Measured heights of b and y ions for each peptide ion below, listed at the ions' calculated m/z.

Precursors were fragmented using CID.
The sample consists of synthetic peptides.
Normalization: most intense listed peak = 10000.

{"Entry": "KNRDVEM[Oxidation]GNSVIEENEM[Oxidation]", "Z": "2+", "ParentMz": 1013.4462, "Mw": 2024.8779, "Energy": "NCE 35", "mz": [295.096, 399.246, 409.139, 514.273, 538.181, 574.262, 613.342, 667.224, 680.338, 742.384, 744.859, 780.308, 809.380, 866.402, 879.376, 889.420, 892.377, 930.923, 946.441, 949.399, 966.408], "intensity": [50, 189, 652, 1355, 429, 56, 800, 970, 227, 2213, 870, 1619, 958, 1705, 343, 905, 145, 5562, 482, 10000, 542], "ion": ["y2", "b3", "y3", "b4", "y4", "b10^2", "b5", "y5", "b12^2", "b6", "b13^2", "y6", "b14^2", "b15^2", "y7", "b7", "y15^2", "b16^2", "b8", "y16^2", "y8"]}

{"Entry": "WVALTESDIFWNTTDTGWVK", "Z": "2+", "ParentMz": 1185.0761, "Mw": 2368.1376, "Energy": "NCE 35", "mz": [357.192, 432.261, 470.276, 489.282, 571.324, 590.330, 604.291, 700.366, 705.357, 734.367, 787.398, 806.404, 835.396, 899.918, 902.425, 907.452, 950.442, 1006.984, 1015.509, 1021.495, 1042.502, 1162.578, 1207.574, 1348.657, 1354.643, 1462.700, 1467.727, 1563.748, 1582.754, 1664.796, 1669.786, 1779.822, 1798.828, 1880.870, 1899.876, 1937.892], "intensity": [389, 345, 410, 934, 253, 1917, 40, 521, 1082, 30, 281, 1591, 94, 229, 1390, 2400, 235, 322, 2502, 7104, 499, 1719, 7407, 1464, 10000, 554, 1925, 377, 1263, 215, 2109, 417, 1010, 211, 1180, 159], "ion": ["b3", "y3", "b4", "y4", "b5", "y5", "y10^2", "b6", "y6", "y12^2", "b7", "y7", "y14^2", "y15^2", "b8", "y8", "y16^2", "y17^2", "b9", "y9", "y18^2", "b10", "y10", "b11", "y11", "b12", "y12", "b13", "y13", "b14", "y14", "b15", "y15", "b16", "y16", "b17"]}

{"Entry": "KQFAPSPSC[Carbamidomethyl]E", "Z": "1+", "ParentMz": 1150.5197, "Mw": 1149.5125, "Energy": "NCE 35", "mz": [395.123, 404.229, 475.266, 492.176, 572.319, 579.208, 659.351, 676.261, 747.298, 756.404, 843.436, 894.366, 1003.467, 1022.425], "intensity": [179, 48, 429, 5181, 168, 533, 1703, 10000, 3428, 134, 625, 1469, 1519, 893], "ion": ["y3", "b3", "b4", "y4", "b5", "y5", "b6", "y6", "y7", "b7", "b8", "y8", "b9", "y9"]}

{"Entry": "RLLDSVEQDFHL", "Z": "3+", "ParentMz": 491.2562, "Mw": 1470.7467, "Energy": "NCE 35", "mz": [249.655, 266.132, 269.161, 270.192, 293.171, 330.161, 342.706, 383.277, 394.682, 407.227, 416.229, 444.217, 471.256, 498.303, 528.770, 531.256, 545.246, 585.336, 601.788, 602.304, 658.330, 659.315, 670.833, 684.404, 788.357, 813.446, 887.426, 941.505, 974.458, 1056.532], "intensity": [10, 30, 1440, 425, 1212, 3503, 5410, 489, 6987, 7788, 3682, 1595, 5601, 842, 5195, 5859, 173, 7695, 98, 1832, 96, 9268, 4534, 10000, 8740, 1600, 83, 49, 5, 27], "ion": ["b4^2", "y4^2", "y2", "b2", "b5^2", "y5^2", "b6^2", "b3", "y6^2", "b7^2", "y3", "y7^2", "b8^2", "b4", "b9^2", "y4", "y9^2", "b5", "y10^2", "b10^2", "y11^2", "y5", "b11^2", "b6", "y6", "b7", "y7", "b8", "y8", "b9"]}

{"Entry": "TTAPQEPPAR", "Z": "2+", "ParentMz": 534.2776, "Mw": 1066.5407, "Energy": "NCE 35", "mz": [175.119, 203.103, 246.156, 274.140, 285.156, 343.209, 349.185, 371.193, 397.711, 433.230, 440.262, 483.754, 499.251, 569.304, 628.294, 697.363, 725.346, 794.416, 822.399, 865.453, 893.436], "intensity": [142, 209, 15, 225, 1, 84, 110, 36, 10000, 5942, 2400, 59, 192, 487, 1368, 177, 38, 3059, 7, 1030, 154], "ion": ["y1", "b2", "y2", "b3", "y5^2", "y3", "y6^2", "b4", "y7^2", "y8^2", "y4", "y9^2", "b5", "y5", "b6", "y6", "b7", "y7", "b8", "y8", "b9"]}

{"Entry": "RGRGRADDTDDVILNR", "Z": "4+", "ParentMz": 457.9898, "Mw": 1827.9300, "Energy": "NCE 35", "mz": [143.089, 145.085, 175.119, 195.123, 201.627, 214.130, 218.802, 257.144, 258.169, 289.162, 292.180, 295.486, 307.703, 327.699, 329.169, 365.216, 367.511, 370.231, 385.212, 402.246, 405.854, 422.730, 427.252, 438.876, 442.726, 468.236, 476.571, 493.250, 514.266, 515.330, 530.767, 539.276, 550.763, 552.280, 558.284, 588.281, 608.277, 614.398, 623.799, 657.811, 714.353, 729.425, 730.360, 769.418, 844.452, 945.500, 1060.527], "intensity": [31, 3, 156, 40, 118, 12, 16, 1078, 575, 615, 20, 2205, 146, 17, 58, 27, 2128, 99, 447, 3555, 10000, 33, 49, 4568, 350, 55, 1186, 69, 383, 3032, 37, 41, 601, 169, 144, 68, 1323, 633, 52, 3569, 306, 447, 193, 11, 25, 287, 87], "ion": ["b4^3", "y2^2", "y1", "b5^3", "y3^2", "b2", "b6^3", "b7^3", "y4^2", "y2", "b5^2", "b8^3", "y5^2", "b6^2", "b9^3", "y6^2", "b10^3", "b3", "b7^2", "y3", "b11^3", "y7^2", "b4", "b12^3", "b8^2", "y12^3", "b13^3", "b9^2", "b14^3", "y4", "y9^2", "y14^3", "b10^2", "b15^3", "y15^3", "y10^2", "b11^2", "y5", "y11^2", "b12^2", "b13^2", "y6", "y13^2", "b7", "y7", "y8", "y9"]}

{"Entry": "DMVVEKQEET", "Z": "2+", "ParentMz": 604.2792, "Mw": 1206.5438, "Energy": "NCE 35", "mz": [247.075, 249.108, 317.656, 346.143, 351.678, 378.151, 382.177, 431.711, 445.212, 480.229, 481.245, 506.209, 544.750, 546.766, 574.254, 634.304, 702.349, 763.347, 830.408, 862.415, 959.450, 961.484, 1088.493, 1092.524], "intensity": [2191, 597, 104, 3271, 30, 271, 171, 235, 1805, 674, 1375, 629, 10000, 5093, 2671, 1793, 426, 3418, 784, 5493, 2036, 1837, 1494, 11], "ion": ["b2", "y2", "y5^2", "b3", "b6^2", "y3", "y6^2", "y7^2", "b4", "b8^2", "y8^2", "y4", "b9^2", "y9^2", "b5", "y5", "b6", "y6", "b7", "y7", "b8", "y8", "b9", "y9"]}

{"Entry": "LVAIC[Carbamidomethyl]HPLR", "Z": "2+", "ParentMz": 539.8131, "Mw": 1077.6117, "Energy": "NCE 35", "mz": [175.119, 213.160, 261.661, 284.197, 288.203, 341.676, 347.689, 385.256, 396.215, 397.281, 398.218, 433.737, 483.271, 522.315, 557.312, 682.345, 694.370, 791.423, 795.429, 866.466, 904.507, 965.535], "intensity": [461, 1350, 129, 1564, 111, 577, 43, 2079, 150, 436, 1168, 10000, 1895, 3228, 308, 5000, 1360, 216, 1805, 5254, 679, 82], "ion": ["y1", "b2", "y4^2", "b3", "y2", "y5^2", "b6^2", "y3", "b7^2", "b4", "y6^2", "y7^2", "y8^2", "y4", "b5", "y5", "b6", "b7", "y6", "y7", "b8", "y8"]}

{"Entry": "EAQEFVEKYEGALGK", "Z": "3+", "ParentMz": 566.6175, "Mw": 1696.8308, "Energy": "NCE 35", "mz": [194.631, 201.087, 204.134, 223.142, 287.663, 317.218, 329.146, 369.195, 388.255, 433.243, 445.277, 458.188, 481.235, 497.764, 547.298, 574.320, 605.257, 620.832, 627.288, 655.799, 685.354, 691.317, 704.325, 737.383, 747.859, 749.383, 776.370, 784.901, 833.368, 865.478, 961.463, 994.520, 1310.590, 1369.700, 1381.627], "intensity": [8, 103, 664, 53, 8, 490, 148, 738, 571, 2454, 7466, 127, 171, 3958, 6348, 3584, 115, 5542, 475, 63, 10000, 72, 159, 2424, 82, 2085, 149, 144, 103, 31, 54, 24, 1, 2, 4], "ion": ["y4^2", "b2", "y2", "y5^2", "y6^2", "y3", "b3", "y7^2", "y4", "y8^2", "y5", "b4", "b8^2", "y9^2", "y10^2", "y6", "b5", "y11^2", "b10^2", "b11^2", "y12^2", "b12^2", "b6", "y7", "b13^2", "y13^2", "b14^2", "y14^2", "b7", "y8", "b8", "y9", "b11", "y12", "b12"]}

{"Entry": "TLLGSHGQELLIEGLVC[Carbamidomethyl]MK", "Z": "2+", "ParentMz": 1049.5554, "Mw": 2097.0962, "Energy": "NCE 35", "mz": [328.223, 385.245, 438.184, 462.233, 472.277, 537.252, 575.317, 588.330, 609.336, 650.336, 666.357, 696.380, 707.358, 724.891, 745.391, 781.433, 794.416, 813.921, 836.400, 857.437, 885.948, 910.982, 923.458, 942.490, 949.485, 1036.542, 1062.569, 1149.626, 1175.653, 1262.710, 1304.695, 1391.753, 1432.754, 1448.774, 1489.775, 1561.858, 1626.834, 1660.927, 1713.866, 1770.888, 1820.958, 1951.998], "intensity": [99, 800, 5244, 273, 308, 3228, 1031, 550, 1321, 1923, 787, 1094, 7114, 2444, 910, 1259, 3240, 3481, 7129, 2573, 6353, 1747, 4158, 9497, 7617, 4883, 4666, 7324, 4153, 7212, 2917, 5146, 1903, 1209, 10000, 2539, 1471, 4868, 614, 1165, 511, 1017], "ion": ["b3", "b4", "y3", "b9^2", "b5", "y4", "b11^2", "y10^2", "b6", "y5", "b7", "b13^2", "y6", "b14^2", "y13^2", "b15^2", "b8", "y14^2", "y7", "y15^2", "y16^2", "b17^2", "b9", "y17^2", "y8", "b10", "y9", "b11", "y10", "b12", "y11", "b13", "y12", "b14", "y13", "b15", "y14", "b16", "y15", "y16", "b17", "b18"]}